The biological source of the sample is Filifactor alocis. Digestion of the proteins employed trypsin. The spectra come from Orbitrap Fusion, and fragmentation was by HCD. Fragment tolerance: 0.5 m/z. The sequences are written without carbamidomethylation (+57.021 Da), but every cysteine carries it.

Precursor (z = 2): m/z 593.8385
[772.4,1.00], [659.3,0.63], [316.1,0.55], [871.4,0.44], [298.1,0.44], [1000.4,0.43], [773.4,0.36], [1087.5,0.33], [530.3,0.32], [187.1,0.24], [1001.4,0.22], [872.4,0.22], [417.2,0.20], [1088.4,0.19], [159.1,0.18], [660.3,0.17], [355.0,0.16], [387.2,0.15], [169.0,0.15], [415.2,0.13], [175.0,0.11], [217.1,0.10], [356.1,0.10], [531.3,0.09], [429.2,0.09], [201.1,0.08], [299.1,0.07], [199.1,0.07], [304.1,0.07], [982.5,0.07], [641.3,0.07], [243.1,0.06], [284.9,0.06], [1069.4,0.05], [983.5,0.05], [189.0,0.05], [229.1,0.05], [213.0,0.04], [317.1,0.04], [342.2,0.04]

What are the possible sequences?
VSEVLEIIER (0.99)

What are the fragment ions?
* 159.1 = a2
* 169.0 = b2-H2O
* 175.0 = y1
* 187.1 = b2
* 298.1 = b3-H2O
* 304.1 = y2
* 316.1 = b3
* 387.2 = a4
* 415.2 = b4
* 417.2 = y3
* 530.3 = y4
* 531.3 = y4 13C
* 641.3 = y5-H2O
* 659.3 = y5
* 660.3 = y5 13C
* 772.4 = y6
* 773.4 = y6 13C
* 871.4 = y7
* 872.4 = y7 13C
* 982.5 = y8-H2O
* 1000.4 = y8
* 1001.4 = y8 13C
* 1069.4 = y9-H2O
* 1087.5 = y9
* 1088.4 = y9 13C

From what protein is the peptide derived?
Transcriptional regulator (HMPREF0389_01517, D6GTS8), residues 53 to 62.

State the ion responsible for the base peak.
Ion: y6. m/z: 772.4. Corresponds to the last 6 residues (LEIIER), charge 1+.